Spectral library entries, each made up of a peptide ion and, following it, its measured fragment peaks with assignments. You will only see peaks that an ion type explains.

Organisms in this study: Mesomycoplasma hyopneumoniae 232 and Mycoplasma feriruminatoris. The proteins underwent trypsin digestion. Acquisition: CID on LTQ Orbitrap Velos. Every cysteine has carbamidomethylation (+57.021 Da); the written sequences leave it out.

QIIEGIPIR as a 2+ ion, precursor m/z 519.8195
214.152=68 a2
355.239=48 b3
385.261=999 y3
399.244=108 y7^2+
466.274=188 b4-18
524.268=171 b5-17
555.368=747 y5
684.415=636 y6
797.478=775 y7
846.526=36 b8-18
ID confidence: 99%